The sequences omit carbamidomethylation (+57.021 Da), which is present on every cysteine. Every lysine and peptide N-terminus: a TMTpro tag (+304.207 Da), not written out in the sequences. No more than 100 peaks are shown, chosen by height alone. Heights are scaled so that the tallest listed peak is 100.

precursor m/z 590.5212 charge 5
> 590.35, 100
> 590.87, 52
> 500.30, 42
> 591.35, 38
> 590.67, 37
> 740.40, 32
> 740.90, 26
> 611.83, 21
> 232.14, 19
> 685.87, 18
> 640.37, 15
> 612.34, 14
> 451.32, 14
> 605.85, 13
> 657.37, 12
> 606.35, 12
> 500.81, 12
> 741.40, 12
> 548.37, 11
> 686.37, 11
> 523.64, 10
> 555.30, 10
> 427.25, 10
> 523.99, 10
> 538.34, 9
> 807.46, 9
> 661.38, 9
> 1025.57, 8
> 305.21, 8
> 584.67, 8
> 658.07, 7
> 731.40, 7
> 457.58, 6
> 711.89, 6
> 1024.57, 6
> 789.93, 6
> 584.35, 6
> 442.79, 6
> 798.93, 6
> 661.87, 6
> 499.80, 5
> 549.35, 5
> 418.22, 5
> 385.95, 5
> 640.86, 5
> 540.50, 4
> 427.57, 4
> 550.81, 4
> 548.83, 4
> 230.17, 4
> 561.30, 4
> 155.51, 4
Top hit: FKDPNCVGTVLASRPHTLDGR - 99%
Mods: only the fixed ones; Molecular formula: C116[13C]14H212N34[15N]4O37S; Calculated monoisotopic mass: 2947.5947 Da; Error: -8.5 ppm; Share of listed intensity explained: 37%; Cleavages seen: 12 of 20; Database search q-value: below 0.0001
Peak identities:
y2 232.14
tag ion 305.21
b2^2 442.79
b3^2 500.30
b4^2 548.83
y10^2 555.30
y5 561.30
b5^2 605.85
b5^2+i 606.35
y11^2 611.83
y12^2 661.38
b6^2 685.87
b6^2+i 686.37
y13^2 711.89
y14-H2O^2 731.40
y14^2 740.40
y14^2+i 740.90
y14^2+2i 741.40
y15^2 789.93

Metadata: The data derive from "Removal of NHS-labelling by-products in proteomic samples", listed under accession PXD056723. Species in the dataset: Homo sapiens and Bos taurus. Recorded for this sample: strain: Expi293; material: cell line tryptic peptides; treatment: Tris quench. Proteolytic enzyme: trypsin. Instrument: Orbitrap Ascend; fragmentation: HCD.